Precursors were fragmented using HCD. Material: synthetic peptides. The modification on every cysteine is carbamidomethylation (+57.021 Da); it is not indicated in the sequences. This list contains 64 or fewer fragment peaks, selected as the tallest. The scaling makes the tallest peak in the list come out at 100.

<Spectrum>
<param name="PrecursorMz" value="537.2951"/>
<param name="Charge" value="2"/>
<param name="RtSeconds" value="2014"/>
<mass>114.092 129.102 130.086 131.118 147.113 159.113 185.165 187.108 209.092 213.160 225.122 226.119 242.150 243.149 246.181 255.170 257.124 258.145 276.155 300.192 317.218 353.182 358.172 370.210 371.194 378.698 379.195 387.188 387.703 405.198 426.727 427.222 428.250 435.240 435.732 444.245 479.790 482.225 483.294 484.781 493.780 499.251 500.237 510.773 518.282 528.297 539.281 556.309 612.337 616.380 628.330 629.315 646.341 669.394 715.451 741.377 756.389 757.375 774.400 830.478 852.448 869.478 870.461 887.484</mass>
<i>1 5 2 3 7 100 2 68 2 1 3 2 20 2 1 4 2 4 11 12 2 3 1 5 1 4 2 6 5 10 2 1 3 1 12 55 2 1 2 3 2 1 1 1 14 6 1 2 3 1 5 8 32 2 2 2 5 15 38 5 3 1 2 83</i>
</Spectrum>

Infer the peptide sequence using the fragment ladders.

A neutral mass of 1072.576 Da follows from the precursor at m/z 537.2951 with charge 2+.

The y series is read from the C-terminus and starts from water plus a proton (19.018):
y1 147.113: +128.095 = K
y2 276.155: +129.042 = E
y3 405.198: +129.043 = E
y4 518.282: +113.084 = L/I
y5 646.341: +128.059 = Q
y6 774.400: +128.059 = Q
y7 887.484: +113.084 = L/I
Remainder from the last y ion to MH+: 186.10 = tentatively W, or S + V, order unknown

b ladder, starting at 1.007 for a proton, read from the N-terminus:
b2 187.108: +186.101 = tentatively S + V, order unknown
b3 300.192: +113.084 = L/I
b4 428.250: +128.058 = Q
b5 556.309: +128.059 = Q
b6 669.394: +113.085 = L/I
Whole peptide (MH+, less water) minus the last b ion: 386.18 = a stretch that the mass alone does not identify

Reading, N- to C-terminus: [186.101]LQQLEEK (unresolved stretches are given as masses). L = Leu or Ile.

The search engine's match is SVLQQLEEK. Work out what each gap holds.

The gap of 186.101 is SV, calculated 186.100.
Total: 1072.576 Da calculated, 1072.576 Da from the precursor.

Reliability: almost certain
Peaks accounted for:
y1	147.113
y2	276.155
y3	405.198
y4	518.282
y5	646.341
y6	774.400
y6^2	387.703
y7	887.484
y7^2	444.245
y8^2	493.780
b2	187.108
b3	300.192
b4	428.250
b5	556.309
b6	669.394
y1-H2O	129.102
y1-NH3	130.086
y2-H2O	258.145
y3-H2O	387.188
y5-H2O	628.330
y5-NH3	629.315
y6-H2O	756.389
y6-NH3	757.375
y6-H2O^2	378.698
y7-H2O	869.478
y7-NH3	870.461
y7-H2O^2	435.240
y7-NH3^2	435.732
b5-NH3	539.281
a2	159.113
int VL-CO	185.165
int VL	213.160
int LQ	242.150
int QQ	257.124
int QLE-H2O	353.182
int LQQ	370.210
int QLE	371.194
int LQQL	483.294
int QQLE	499.251
int QLEE	500.237
Probable second peptide in the scan: NKDVLAWVK (2+), giving y2 246.181, b3 358.172, y5 616.380, y6 715.451, y7 830.478